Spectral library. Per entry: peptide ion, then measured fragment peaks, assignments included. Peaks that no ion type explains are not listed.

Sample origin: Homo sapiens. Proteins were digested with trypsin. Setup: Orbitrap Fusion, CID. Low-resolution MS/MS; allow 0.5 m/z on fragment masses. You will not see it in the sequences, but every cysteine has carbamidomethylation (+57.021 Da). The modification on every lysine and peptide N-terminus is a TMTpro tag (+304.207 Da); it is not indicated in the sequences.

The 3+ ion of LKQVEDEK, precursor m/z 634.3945
418.3 / 221 [b1]
451.4 / 257 [y1]
490.0 / 489 [b3^2]
539.5 / 842 [b4^2]
580.4 / 883 [y2]
581.5 / 110 [y2 isotope]
603.8 / 548 [b5^2]
628.6 / 590 [prec-H2O^3]
661.4 / 1000 [b6^2]
695.5 / 269 [y3]
696.5 / 110 [y3 isotope]
726.0 / 321 [b7^2]
742.6 / 488 [y7^2]
824.5 / 374 [y4]
825.5 / 122 [y4 isotope]
923.6 / 206 [y5]
924.5 / 55 [y5 isotope]
1051.6 / 139 [y6]
1321.9 / 116 [b6]
Confidence in the match: confident

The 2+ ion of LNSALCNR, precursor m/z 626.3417
390.3 / 216 [a1]
418.3 / 703 [b1]
419.3 / 70 [b1 isotope]
432.1 / 89 [y3-NH3]
532.3 / 73 [b2]
562.4 / 122 [y4]
617.6 / 1000 [prec-H2O^2]
690.3 / 250 [b4]
803.5 / 392 [b5]
834.5 / 864 [y7]
835.4 / 260 [y7 isotope]
963.5 / 115 [b6]
1077.6 / 78 [b7]
Confidence in the match: confident

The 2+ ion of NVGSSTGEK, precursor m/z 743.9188
419.3 / 276 [b1]
451.4 / 273 [y1]
518.4 / 199 [b2]
575.4 / 98 [b3]
637.5 / 157 [y3]
662.5 / 111 [b4]
735.1 / 1000 [prec-H2O^2]
825.5 / 176 [y5]
912.6 / 104 [y6]
969.6 / 388 [y7]
970.5 / 121 [y7 isotope]
1036.6 / 280 [b8]
1068.7 / 197 [y8]
Confidence in the match: confident

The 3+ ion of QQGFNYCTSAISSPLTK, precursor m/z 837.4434
381.7 / 131 [y4^2]
425.4 / 44 [y5^2]
451.3 / 152 [y1]
525.5 / 51 [y7^2]
552.3 / 130 [y2]
652.5 / 96 [b8^2]
665.5 / 64 [y3]
686.7 / 93 [b9-H2O^2]
695.9 / 44 [b9^2]
722.5 / 902 [b10-H2O^2]
731.5 / 245 [b10^2]
762.5 / 831 [y4]
763.5 / 260 [y4 isotope]
788.0 / 1000 [b11^2]
822.5 / 171 [b12-H2O^2]
849.5 / 201 [y5]
850.5 / 85 [y5 isotope]
866.1 / 285 [b13-H2O^2]
875.1 / 80 [b13^2]
914.6 / 48 [b14-H2O^2]
919.6 / 58 [y6-NH3]
936.6 / 313 [y6]
937.6 / 129 [y6 isotope]
1030.3 / 91 [b16^2 or y16-H2O^2]
1049.7 / 48 [y7]
Confidence in the match: confident

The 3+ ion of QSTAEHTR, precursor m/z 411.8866
276.2 / 153 [y2]
307.2 / 194 [y5^2]
405.9 / 1000 [prec-H2O^3]
433.3 / 175 [b1]
520.4 / 151 [b2]
542.3 / 281 [y4]
543.4 / 60 [y4 isotope]
603.4 / 114 [b3-H2O]
613.3 / 288 [y5]
614.4 / 86 [y5 isotope]
621.4 / 121 [b3]
692.4 / 76 [b4]
Confidence in the match: confident

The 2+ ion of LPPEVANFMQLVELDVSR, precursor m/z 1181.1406
361.2 / 23 [y3]
390.3 / 69 [a1]
418.3 / 326 [b1]
419.3 / 36 [b1 isotope]
589.3 / 25 [y5]
718.4 / 41 [y6]
741.5 / 23 [b4]
817.5 / 24 [y7]
840.5 / 27 [b5]
930.5 / 35 [y8]
931.6 / 23 [y8 isotope]
972.8 / 1000 [y17^2]
1189.7 / 23 [y10]
1336.8 / 37 [y11]
1337.7 / 35 [y11 isotope]
1431.7 / 30 [b10]
1450.8 / 49 [y12]
1451.8 / 55 [y12 isotope]
1521.7 / 62 [y13]
1620.9 / 41 [y14]
1621.8 / 41 [y14 isotope]
1644.0 / 22 [b12]
1644.9 / 22 [b12 isotope]
1944.0 / 501 [y17]
Confidence in the match: confident